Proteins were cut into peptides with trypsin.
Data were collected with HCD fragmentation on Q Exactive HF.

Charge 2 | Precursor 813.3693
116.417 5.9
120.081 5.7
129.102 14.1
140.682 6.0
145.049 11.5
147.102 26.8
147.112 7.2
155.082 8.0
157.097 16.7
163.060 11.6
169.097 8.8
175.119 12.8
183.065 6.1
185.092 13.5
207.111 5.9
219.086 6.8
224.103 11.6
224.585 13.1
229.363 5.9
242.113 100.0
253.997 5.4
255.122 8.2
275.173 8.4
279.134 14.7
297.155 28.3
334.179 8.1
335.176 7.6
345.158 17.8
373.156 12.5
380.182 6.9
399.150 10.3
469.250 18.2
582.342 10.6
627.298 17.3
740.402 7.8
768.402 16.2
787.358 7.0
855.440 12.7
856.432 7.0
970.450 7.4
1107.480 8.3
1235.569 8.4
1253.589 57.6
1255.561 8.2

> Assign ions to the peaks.
147.112 [y1]; 275.173 [y2]; 469.250 [y4]; 582.342 [y5]; 768.402 [y6]; 855.440 [y7]; 1253.589 [y11]; 627.298 [y11++]; 185.092 [b2]; 242.113 [b3]; 373.156 [b4]; 129.102 [y1-H2O]; 1235.569 [y11-H2O]; 224.103 [b3-H2O]; 157.097 [a2]; 345.158 [a4]; 155.082 [int. PG]; 169.097 [int. PA]; 399.150 [int. PADD]

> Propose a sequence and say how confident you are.
SPGMPADDSWLGHQK, fairly high

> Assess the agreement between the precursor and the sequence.
theoretical_mz=813.3725; error=-3.9 ppm.

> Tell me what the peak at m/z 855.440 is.
Assignment for m/z 855.440: y7, i.e. the last 7 residues (SWLGHQK), charge 1+.

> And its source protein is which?
Uncharacterized protein (CHLRE_14g612250v5, A0A2K3CXB9), residues 181 to 195.

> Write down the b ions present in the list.
b2, b3 and b4.